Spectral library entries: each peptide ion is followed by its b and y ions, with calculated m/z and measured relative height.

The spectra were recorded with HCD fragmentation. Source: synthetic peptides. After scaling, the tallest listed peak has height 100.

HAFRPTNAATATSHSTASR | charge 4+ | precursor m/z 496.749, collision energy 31
175.119 : 8 y1+ | 209.103 : 23 b2+ | 256.640 : 1 b4++
262.151 : 1 y2+ | 329.667 : 26 y6++ | 333.188 : 9 y3+
373.183 : 8 y7++ | 380.197 : 1 b11+++ | 412.712 : 6 b7++
423.707 : 7 y8++ | 434.236 : 35 y4+ | 448.230 : 15 b8++
459.225 : 5 y9++ | 483.749 : 29 b9++ | 488.576 : 6 b14+++
509.749 : 5 y10++ | 512.273 : 8 b4+ | 517.587 : 6 b15+++
521.268 : 100 y5+ | 534.273 : 34 b10++ | 545.268 : 6 y11++
569.791 : 18 b11++ | 592.631 : 22 y17+++ | 616.310 : 31 y18+++
620.315 : 15 b12++ | 658.327 : 21 y6+ | 663.831 : 6 b13++
745.359 : 15 y7+ | 846.406 : 8 y8+ | 917.444 : 4 y9+
966.490 : 6 b9+ | 1018.491 : 5 y10+ | 1067.538 : 2 b10+
1138.575 : 4 b11+

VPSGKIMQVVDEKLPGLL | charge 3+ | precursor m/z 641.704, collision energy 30
132.102 : 61 y1+ | 197.128 : 27 b2+ | 245.186 : 26 y2+
284.160 : 3 b3+ | 399.260 : 100 y4+ | 421.234 : 53 b8++
469.277 : 5 b5+ | 470.768 : 34 b9++ | 492.292 : 4 y9++
512.344 : 16 y5+ | 582.361 : 10 b6+ | 640.439 : 10 y6+
706.384 : 7 b13++ | 713.401 : 27 b7+ | 762.926 : 12 b14++
769.482 : 18 y7+ | 820.476 : 7 y15++ | 839.963 : 14 b16++
841.460 : 48 b8+ | 863.992 : 30 y16++ | 884.509 : 61 y8+
896.505 : 15 b17++ | 912.519 : 34 y17++ | 940.528 : 32 b9+
983.577 : 32 y9+ | 1039.597 : 9 b10+ | 1082.646 : 6 y10+
1283.666 : 5 b12+ | 1341.745 : 6 y12+

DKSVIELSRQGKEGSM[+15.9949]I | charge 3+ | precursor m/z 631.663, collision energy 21
244.129 : 23 b2+ | 331.161 : 5 b3+ | 430.230 : 5 b4+
611.316 : 9 y11++ | 675.838 : 14 y12++ | 732.380 : 27 y13++
781.914 : 18 y14++ | 825.430 : 100 y15++

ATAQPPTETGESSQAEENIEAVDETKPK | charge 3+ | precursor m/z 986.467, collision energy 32
147.113 : 2 y1+ | 173.092 : 37 b2+ | 244.129 : 6 b3+
244.166 : 19 y2+ | 359.193 : 2 y6++ | 372.188 : 18 b4+
372.261 : 7 y3+ | 444.245 : 2 y8++ | 469.241 : 3 b5+
473.308 : 7 y4+ | 565.309 : 2 y10++ | 602.351 : 12 y5+
667.341 : 1 b7+ | 686.851 : 2 y12++ | 717.378 : 17 y6+
751.373 : 2 y13++ | 796.384 : 2 b8+ | 816.446 : 10 y7+
887.483 : 19 y8+ | 954.453 : 1 b10+ | 1016.526 : 30 y9+
1030.985 : 2 y19++ | 1081.508 : 4 y20++ | 1083.495 : 1 b11+
1129.610 : 8 y10+ | 1146.030 : 1 y21++ | 1196.554 : 5 y22++
1243.653 : 10 y11+ | 1245.080 : 11 y23++ | 1293.606 : 100 y24++
1372.695 : 9 y12+ | 1501.738 : 6 y13+ | 1572.775 : 5 y14+
1787.866 : 2 y16+ | 1874.898 : 1 y17+

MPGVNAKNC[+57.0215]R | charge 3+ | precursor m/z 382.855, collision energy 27
175.119 : 3 y1+ | 324.666 : 2 y5++ | 335.150 : 3 y2+
381.687 : 8 y6++ | 431.222 : 8 y7++ | 449.193 : 15 y3+
459.732 : 33 y8++ | 508.259 : 100 y9++ | 577.287 : 9 y4+
648.325 : 9 y5+ | 762.368 : 14 y6+ | 861.436 : 2 y7+
918.457 : 6 y8+

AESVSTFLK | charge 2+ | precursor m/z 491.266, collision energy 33
147.113 : 22 y1+ | 201.087 : 64 b2+ | 260.197 : 20 y2+
288.119 : 11 b3+ | 407.265 : 19 y3+ | 508.313 : 17 y4+
595.345 : 66 y5+ | 694.413 : 20 y6+ | 781.445 : 100 y7+
910.488 : 6 y8+

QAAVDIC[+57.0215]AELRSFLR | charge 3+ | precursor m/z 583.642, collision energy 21
200.103 : 6 b2+ | 271.140 : 3 b3+ | 370.208 : 1 b4+
396.248 : 2 y6++ | 460.769 : 1 y7++ | 496.288 : 3 y8++
576.303 : 28 y9++ | 632.845 : 24 y10++ | 690.359 : 100 y11++
739.893 : 16 y12++ | 775.411 : 26 y13++ | 810.930 : 5 y14++

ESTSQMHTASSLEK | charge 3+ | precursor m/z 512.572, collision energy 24
147.113 : 15 y1+ | 217.082 : 4 b2+ | 282.155 : 3 y5++
436.727 : 15 y8++ | 502.247 : 54 y9++ | 563.304 : 9 y5+
566.277 : 36 y10++ | 609.793 : 100 y11++ | 634.341 : 7 y6+
660.317 : 51 y12++ | 703.833 : 14 y13++ | 735.388 : 8 y7+
872.447 : 4 y8+